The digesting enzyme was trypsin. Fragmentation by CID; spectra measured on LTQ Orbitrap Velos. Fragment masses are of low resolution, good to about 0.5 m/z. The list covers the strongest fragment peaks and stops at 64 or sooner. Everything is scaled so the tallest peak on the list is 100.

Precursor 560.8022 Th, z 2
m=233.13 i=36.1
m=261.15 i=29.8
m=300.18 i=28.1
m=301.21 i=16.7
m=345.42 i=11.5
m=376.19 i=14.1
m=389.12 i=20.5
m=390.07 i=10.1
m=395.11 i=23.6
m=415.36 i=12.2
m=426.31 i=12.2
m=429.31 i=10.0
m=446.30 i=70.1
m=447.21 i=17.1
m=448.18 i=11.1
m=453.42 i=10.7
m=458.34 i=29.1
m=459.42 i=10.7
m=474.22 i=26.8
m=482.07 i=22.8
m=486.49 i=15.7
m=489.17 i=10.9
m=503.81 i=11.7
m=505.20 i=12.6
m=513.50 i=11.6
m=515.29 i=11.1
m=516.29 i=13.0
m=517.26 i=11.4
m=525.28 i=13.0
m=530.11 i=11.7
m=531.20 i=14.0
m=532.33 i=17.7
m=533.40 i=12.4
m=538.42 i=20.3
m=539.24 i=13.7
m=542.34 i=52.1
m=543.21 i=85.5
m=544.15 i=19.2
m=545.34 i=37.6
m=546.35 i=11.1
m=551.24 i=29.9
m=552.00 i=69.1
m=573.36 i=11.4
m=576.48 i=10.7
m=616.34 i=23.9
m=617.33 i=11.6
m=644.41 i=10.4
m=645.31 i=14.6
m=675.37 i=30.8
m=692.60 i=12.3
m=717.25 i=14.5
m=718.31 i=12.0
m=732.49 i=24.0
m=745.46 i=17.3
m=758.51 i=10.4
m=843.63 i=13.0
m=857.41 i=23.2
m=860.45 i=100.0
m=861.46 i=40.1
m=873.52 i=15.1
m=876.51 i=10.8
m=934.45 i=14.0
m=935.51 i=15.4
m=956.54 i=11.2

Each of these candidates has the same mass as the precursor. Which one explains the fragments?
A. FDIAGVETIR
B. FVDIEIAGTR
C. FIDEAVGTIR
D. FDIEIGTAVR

C = FIDEAVGTIR. Ion matches (b and y): 8 for A, 2 for B, 12 for C and 8 for D.

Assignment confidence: 99%
Interpreted peaks: y8 at 860.45, y4 at 446.30, p-H2O 2+ at 552.00, y8 isotope at 861.46, y5 at 545.34, a2 at 233.13, b6 at 675.37, b2 at 261.15, y6 at 616.34, y3 at 389.12, y7 at 745.46, y4 isotope at 447.21, b3 at 376.19, b4 at 505.20, y6 isotope at 617.33, y9-NH3 at 956.54, y5 isotope at 546.35